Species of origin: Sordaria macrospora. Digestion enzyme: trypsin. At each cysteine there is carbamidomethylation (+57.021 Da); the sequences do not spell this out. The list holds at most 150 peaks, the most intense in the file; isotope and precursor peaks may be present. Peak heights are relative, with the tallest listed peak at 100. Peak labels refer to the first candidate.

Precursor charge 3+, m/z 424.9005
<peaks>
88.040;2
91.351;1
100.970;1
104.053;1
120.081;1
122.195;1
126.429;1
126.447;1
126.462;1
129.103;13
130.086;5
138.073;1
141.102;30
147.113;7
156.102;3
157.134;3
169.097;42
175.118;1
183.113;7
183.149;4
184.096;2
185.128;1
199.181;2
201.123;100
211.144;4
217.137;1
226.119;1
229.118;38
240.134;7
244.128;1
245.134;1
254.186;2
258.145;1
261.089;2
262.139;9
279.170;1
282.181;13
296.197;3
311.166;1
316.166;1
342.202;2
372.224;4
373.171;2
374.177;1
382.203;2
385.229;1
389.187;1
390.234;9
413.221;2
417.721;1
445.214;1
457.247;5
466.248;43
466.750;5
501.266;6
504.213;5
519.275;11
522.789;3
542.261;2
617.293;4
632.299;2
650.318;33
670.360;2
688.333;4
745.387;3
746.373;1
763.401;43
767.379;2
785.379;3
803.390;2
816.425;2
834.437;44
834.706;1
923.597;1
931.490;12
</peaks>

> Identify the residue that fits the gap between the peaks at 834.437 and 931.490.
The observed gap, 97.053, agrees with the residue mass of proline (P), 97.053.

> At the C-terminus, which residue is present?
K (lysine).

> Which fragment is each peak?
147.113 y1+ +K, 262.139 y2+ +D, 390.234 y3+ +K, 519.275 y4+ +E, 650.318 y5+ +M, 763.401 y6+ +I, 382.203 y6++, 834.437 y7+ +A, 417.721 y7++, 931.490 y8+ +P, 466.248 y8++, 311.166 y8+++, 522.789 y9++ +I, 229.118 b2+ +DL, 342.202 b3+ +I, 129.103 y1-H2O+, 130.086 y1-NH3+, 244.128 y2-H2O+, 372.224 y3-H2O+, 501.266 y4-H2O+, 632.299 y5-H2O+, 745.387 y6-H2O+, 746.373 y6-NH3+, 816.425 y7-H2O+, 457.247 y8-H2O++, 88.040 a1+, 201.123 a2+, 141.102 internal PA-CO, 157.134 internal AI-CO, 169.097 internal PA, 183.149 internal IP-CO, 185.128 internal AI, 211.144 internal IP, 240.134 internal EK-H2O, 258.145 internal EK, 261.089 internal ME, 282.181 internal IPA, 316.166 internal AIM, 373.171 internal EKD, 389.187 internal MEK, 413.221 internal PAIM, 504.213 internal MEKD, 542.261 internal PAIME, 670.360 internal PAIMEK, 104.053 imm M, 374.177 internal EKD isotope, 466.750 y8++ isotope

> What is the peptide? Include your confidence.
DLIPAIMEKDK (near certain)